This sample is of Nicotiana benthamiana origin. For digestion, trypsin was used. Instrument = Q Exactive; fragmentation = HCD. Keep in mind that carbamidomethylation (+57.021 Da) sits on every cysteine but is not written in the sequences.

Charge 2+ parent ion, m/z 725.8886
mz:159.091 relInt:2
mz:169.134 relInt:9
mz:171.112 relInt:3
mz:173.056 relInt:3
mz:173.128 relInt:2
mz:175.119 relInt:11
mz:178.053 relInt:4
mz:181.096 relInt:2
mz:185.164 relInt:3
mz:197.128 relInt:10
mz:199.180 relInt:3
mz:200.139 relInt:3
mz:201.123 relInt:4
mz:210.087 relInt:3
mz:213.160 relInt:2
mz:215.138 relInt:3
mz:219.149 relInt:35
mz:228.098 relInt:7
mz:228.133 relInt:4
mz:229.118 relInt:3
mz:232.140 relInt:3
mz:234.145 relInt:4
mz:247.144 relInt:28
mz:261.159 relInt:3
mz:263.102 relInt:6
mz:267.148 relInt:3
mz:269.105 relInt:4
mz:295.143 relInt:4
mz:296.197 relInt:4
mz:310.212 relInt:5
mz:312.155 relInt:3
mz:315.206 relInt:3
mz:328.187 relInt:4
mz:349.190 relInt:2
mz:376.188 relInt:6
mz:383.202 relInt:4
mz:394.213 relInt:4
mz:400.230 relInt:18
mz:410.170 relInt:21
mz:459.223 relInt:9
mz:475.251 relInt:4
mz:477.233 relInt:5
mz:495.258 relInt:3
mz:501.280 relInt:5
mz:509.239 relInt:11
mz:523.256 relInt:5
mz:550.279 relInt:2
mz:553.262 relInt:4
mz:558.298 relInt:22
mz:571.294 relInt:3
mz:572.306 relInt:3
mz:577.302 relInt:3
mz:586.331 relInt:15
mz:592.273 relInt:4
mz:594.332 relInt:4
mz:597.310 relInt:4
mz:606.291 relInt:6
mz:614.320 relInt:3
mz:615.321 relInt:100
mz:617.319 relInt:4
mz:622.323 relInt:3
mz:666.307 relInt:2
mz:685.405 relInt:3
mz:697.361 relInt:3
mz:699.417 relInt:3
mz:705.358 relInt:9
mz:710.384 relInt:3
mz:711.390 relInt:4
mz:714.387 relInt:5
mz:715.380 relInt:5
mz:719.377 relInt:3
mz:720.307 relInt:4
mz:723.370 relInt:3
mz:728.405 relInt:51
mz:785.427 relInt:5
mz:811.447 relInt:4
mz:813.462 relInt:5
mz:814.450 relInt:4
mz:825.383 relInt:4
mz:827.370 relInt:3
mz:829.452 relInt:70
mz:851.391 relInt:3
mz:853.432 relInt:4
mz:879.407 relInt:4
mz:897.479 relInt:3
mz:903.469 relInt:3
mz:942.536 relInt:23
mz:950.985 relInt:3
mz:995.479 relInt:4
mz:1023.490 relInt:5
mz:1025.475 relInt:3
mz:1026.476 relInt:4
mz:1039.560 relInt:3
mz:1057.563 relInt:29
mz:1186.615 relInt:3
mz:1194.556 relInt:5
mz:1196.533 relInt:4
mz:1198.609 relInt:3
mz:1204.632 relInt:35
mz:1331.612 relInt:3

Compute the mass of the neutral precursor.
First m/z − 1.00728, then × 2: 1449.763 Da.

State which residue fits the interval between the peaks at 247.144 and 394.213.
The difference is 147.069, which corresponds to phenylalanine (F), residue mass 147.068.

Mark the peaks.
171.112: int(IG), 175.119: y1, 197.128: int(LT-H2O), 201.123: int(DL-CO), 215.138: int(LT), 219.149: a2, 228.133: int(IGG), 229.118: int(DL), 232.140: y2, 247.144: b2, 263.102: int(FD), 267.148: int(FF-CO), 295.143: int(FF), 376.188: int(FDL), 383.202: y4-NH3, 394.213: b3, 400.230: y4, 410.170: int(FFD), 477.233: int(FDLT), 501.280: y5, 509.239: b4, 523.256: int(FFDL), 558.298: y6, 594.332: a5, 597.310: y7-H2O, 615.321: y7, 622.323: b5, 705.358: b6-H2O, 723.370: b6, 728.405: y8, 811.447: y9-H2O, 829.452: y9, 942.536: y10, 1039.560: y11-H2O, 1057.563: y11, 1186.615: y12-H2O, 1204.632: y12

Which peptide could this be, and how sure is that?
VFFDLTIGGTPAGR [very high]